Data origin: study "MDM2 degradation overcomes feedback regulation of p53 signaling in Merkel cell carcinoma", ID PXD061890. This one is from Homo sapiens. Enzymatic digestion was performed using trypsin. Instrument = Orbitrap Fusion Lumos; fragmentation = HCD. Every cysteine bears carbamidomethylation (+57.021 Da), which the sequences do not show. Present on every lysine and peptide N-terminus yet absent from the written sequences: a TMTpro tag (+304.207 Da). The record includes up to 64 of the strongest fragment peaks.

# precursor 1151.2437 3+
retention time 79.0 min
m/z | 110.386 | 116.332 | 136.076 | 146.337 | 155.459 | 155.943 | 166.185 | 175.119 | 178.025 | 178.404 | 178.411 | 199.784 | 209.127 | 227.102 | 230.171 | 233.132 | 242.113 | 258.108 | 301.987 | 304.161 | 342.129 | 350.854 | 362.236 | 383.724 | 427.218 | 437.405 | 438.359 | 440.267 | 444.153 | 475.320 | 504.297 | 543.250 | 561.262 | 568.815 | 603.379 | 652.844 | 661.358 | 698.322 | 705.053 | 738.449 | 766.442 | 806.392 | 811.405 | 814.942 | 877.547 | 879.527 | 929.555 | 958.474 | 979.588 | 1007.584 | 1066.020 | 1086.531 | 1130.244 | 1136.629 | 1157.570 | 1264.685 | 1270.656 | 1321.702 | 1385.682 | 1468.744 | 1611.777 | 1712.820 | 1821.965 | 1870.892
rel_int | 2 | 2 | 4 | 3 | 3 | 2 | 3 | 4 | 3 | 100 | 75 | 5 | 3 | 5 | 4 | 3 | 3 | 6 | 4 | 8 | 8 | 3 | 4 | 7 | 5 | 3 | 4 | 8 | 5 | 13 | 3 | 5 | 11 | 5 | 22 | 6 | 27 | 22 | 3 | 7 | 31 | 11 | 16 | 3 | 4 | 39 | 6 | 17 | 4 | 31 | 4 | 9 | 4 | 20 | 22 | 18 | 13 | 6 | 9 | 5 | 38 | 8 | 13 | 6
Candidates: {"GIQYLQEQGM[Oxidation]LGTTPEDIAQFLHQEER": 0.99}
PTMs: oxidation on M10 | Elemental formula: C144[13C]7H236N38[15N]2O50S | Monoisotopic mass: 3450.7050 Da | Error: +1.2 ppm | Bonds covered: 23 of 26 | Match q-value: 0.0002 | Protein: Brefeldin A-inhibited guanine nucleotide-exchange protein 1 (ARFGEF1, Q9Y6D6) | Residues the ladder does not order: G12-T13, P15-E16, Q24-E25
Labelled peaks:
y1	175.119
y2	304.161
y4	561.262
y5	698.322
y6	811.405
y7	958.474
y8	1086.531
y9	1157.570
y10	1270.656
y11	1385.682
y13	1611.777
y13^2	806.392
y14	1712.820
y16	1870.892
y18^2	1066.020
b1	362.236
b2	475.320
b3	603.379
b4	766.442
b5	879.527
b6	1007.584
b7	1136.629
b8	1264.685
b9	1321.702
b10	1468.744
y4-H2O	543.250
a4	738.449
a6	979.588
PE internal	227.102
QE internal	258.108
PED internal	342.129
imm. Y	136.076